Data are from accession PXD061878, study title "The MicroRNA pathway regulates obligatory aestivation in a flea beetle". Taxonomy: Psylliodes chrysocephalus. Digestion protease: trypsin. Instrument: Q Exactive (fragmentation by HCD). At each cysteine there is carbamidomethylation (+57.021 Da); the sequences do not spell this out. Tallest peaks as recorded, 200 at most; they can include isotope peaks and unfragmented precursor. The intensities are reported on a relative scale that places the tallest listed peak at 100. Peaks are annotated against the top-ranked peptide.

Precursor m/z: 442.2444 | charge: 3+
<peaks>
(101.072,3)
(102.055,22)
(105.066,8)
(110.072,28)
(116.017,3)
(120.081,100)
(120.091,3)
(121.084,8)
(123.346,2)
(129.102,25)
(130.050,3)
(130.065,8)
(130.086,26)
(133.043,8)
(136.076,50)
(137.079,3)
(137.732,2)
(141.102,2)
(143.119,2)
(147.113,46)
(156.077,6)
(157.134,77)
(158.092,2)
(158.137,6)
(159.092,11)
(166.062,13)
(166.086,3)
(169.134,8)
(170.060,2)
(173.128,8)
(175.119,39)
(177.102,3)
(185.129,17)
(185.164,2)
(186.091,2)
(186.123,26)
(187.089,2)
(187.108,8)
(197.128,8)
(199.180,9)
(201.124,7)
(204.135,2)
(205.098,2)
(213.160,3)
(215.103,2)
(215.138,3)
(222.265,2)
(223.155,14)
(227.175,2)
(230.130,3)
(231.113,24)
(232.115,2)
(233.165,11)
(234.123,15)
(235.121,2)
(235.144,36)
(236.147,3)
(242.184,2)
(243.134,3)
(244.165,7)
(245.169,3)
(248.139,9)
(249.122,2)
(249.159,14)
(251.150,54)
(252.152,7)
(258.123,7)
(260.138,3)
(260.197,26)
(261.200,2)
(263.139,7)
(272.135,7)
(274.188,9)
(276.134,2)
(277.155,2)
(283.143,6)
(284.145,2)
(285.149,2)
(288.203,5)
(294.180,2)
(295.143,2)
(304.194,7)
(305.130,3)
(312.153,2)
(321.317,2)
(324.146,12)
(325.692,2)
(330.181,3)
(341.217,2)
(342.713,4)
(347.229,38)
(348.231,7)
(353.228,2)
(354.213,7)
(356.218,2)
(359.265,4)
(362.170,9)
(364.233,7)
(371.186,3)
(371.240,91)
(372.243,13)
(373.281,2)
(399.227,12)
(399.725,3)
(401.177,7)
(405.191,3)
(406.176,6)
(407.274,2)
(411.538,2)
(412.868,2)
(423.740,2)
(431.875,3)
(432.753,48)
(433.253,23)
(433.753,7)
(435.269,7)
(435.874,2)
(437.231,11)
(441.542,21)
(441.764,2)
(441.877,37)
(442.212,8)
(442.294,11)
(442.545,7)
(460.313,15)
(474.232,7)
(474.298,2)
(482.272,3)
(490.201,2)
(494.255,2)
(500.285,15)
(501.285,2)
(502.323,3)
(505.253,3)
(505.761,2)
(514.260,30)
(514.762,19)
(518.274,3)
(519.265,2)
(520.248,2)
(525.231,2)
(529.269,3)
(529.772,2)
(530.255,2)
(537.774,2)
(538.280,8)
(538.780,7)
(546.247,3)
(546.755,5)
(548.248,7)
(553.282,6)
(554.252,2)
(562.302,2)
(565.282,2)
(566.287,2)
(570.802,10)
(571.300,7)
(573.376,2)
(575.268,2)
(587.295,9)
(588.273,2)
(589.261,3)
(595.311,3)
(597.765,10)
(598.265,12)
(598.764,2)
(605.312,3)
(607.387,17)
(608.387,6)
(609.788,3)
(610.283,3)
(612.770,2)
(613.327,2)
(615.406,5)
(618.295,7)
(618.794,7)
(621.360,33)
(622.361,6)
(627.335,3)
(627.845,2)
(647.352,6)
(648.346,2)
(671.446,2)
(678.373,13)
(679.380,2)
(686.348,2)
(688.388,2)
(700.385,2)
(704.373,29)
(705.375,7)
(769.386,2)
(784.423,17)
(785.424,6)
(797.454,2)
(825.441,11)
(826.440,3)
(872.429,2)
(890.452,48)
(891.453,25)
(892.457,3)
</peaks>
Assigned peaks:
- Imm-E, 102.055
- Imm-H, 110.072
- Imm-F, 120.081
- Imm-F 13C, 121.084
- a2+, 157.134
- y1-NH3+, 158.092
- a2+ 13C, 158.137
- Imm-W, 159.092
- internal PV-CO, 169.134
- y1+, 175.119
- internal GF-CO, 177.102
- b2+, 185.129
- y3++, 186.123
- internal PV, 197.128
- internal LL-CO, 199.180
- internal GF, 205.098
- internal LH-CO, 223.155
- internal LL, 227.175
- internal LH, 251.150
- internal LH 13C, 252.152
- y2+, 274.188
- internal HW, 324.146
- y3-H2O+, 353.228
- y3-NH3+, 354.213
- internal LLH, 364.233
- y3+, 371.240
- y3+ 13C, 372.243
- a4+, 407.274
- b4+, 435.269
- internal LHW, 437.231
- y4-H2O+, 482.272
- internal LHWG, 494.255
- y4+, 500.285
- y4+ 13C, 501.285
- y8-H2O++, 505.253
- y8++, 514.260
- y8++ 13C, 514.762
- y9++, 570.802
- y9++ 13C, 571.300
- y5+, 647.352
- b6+, 678.373
- b6+ 13C, 679.380
- y6+, 704.373
- y6+ 13C, 705.375
- b7+, 825.441
- b7+ 13C, 826.440
- y7+, 890.452
- y7+ 13C, 891.453
- y7+ 13C2, 892.457
Call: ALLHWGFEPVR
Assignment confidence: 99%
Chemical formula: C64H93N17O14 | Calculated monoisotopic mass: 1323.7088 Da | Error: +1.9 ppm | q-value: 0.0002 | Species: Psylliodes chrysocephalus